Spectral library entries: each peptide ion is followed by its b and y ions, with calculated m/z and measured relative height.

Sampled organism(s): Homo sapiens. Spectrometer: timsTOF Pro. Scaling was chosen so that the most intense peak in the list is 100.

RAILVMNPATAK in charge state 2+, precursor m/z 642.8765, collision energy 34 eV
218.150 24 y2
319.198 35 y3
390.235 63 y4
487.287 100 y5
601.330 47 y6

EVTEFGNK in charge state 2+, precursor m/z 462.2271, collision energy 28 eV
318.177 40 y3
465.246 100 y4
594.288 93 y5
695.336 45 y6
777.341 48 b7
794.404 32 y7

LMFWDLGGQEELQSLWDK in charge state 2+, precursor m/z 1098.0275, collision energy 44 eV
392.200 52 b3
448.219 100 y3
578.280 44 b4
648.335 94 y5
693.307 56 b5
776.394 29 y6
806.391 77 b6
889.478 36 y7
1018.520 43 y8
1048.492 58 b9
1147.563 36 y9
1332.643 45 y11
1389.664 41 y12
1419.661 56 b12
1502.749 69 y13
1617.776 53 y14

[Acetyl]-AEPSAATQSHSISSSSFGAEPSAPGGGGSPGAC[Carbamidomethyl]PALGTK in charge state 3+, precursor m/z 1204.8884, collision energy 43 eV
427.182 42 b4
486.253 70 y10(2+)
569.257 54 b6
586.356 41 y6
670.304 40 b7
692.338 61 y16(2+)
727.856 68 y17(2+)
746.387 37 y7
798.363 38 b8
819.899 49 y19(2+)
884.420 57 y20(2+)
887.898 43 b18(2+)
923.416 62 b19(2+)
948.449 64 y22(2+)
971.498 42 y10
987.937 44 b20(2+)
1021.984 57 y23(2+)
1022.454 70 b10
1058.530 36 y11
1065.500 37 y24(2+)
1109.016 27 y25(2+)
1196.048 54 y27(2+)
1222.570 100 b12
1309.602 33 b13
1383.669 33 y16
1396.634 64 b14
1562.681 13 b34(2+)
1638.790 46 y19